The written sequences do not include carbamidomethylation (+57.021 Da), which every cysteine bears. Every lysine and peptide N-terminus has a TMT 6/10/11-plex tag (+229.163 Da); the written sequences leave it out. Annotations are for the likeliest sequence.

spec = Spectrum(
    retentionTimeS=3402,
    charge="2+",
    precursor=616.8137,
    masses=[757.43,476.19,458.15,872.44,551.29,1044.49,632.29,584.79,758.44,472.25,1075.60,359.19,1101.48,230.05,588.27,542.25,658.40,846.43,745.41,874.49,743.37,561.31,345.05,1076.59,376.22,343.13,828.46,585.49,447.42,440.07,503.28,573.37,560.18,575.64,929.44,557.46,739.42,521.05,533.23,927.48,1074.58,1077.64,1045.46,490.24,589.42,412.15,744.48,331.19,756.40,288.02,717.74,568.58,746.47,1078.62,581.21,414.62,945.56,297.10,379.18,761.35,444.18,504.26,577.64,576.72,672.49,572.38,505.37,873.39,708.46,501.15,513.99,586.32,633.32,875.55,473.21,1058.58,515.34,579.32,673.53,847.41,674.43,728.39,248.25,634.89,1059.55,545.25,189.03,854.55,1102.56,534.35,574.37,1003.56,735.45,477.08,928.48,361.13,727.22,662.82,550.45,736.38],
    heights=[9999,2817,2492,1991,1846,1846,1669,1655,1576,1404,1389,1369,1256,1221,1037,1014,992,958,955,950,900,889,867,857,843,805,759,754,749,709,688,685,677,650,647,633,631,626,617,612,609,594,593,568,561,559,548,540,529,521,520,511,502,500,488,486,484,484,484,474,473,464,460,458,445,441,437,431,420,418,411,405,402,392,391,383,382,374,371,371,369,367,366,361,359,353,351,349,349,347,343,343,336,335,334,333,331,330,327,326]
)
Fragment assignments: 189.03 (y2); 331.19 (a1); 343.13 (y4-H2O); 359.19 (b1); 361.13 (y4); 458.15 (y5-H2O); 472.25 (b2); 473.21 (b2 M+1); 476.19 (y5); 477.08 (y5 M+1); 573.37 (a3); 632.29 (y7); 633.32 (y7 M+1); 658.40 (b4); 739.42 (b5-H2O); 743.37 (y8-H2O); 744.48 (y8-H2O M+1); 757.43 (b5); 758.44 (b5 M+1); 761.35 (y8); 872.44 (b6); 873.39 (b6 M+1); 874.49 (y9); 875.55 (y9 M+1); 929.44 (b7); 1044.49 (b8); 1045.46 (b8 M+1); 1101.48 (b9); 1102.56 (b9 M+1)
Peptide candidates:
  ELEGVDGDGI | 0.99
PTMs: only the fixed ones; Formula: C49[13C]4H86N11[15N]O21; Calculated mass: 1231.6135 Da; Taxon: Pelagomonas calceolata

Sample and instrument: Taxonomy: Pelagomonas calceolata. Experimental condition: strain: CCMP1756; material: cells; medium: Aquil synthetic seawater; mixed conditions: iron replete, deplete and resupply at high and low light, day and night, plus pooled reference; fraction: 3. Cleaved with trypsin. Spectra were acquired by CID fragmentation; the instrument was LTQ Orbitrap Velos. Expect fragment mass errors of up to 0.5 m/z.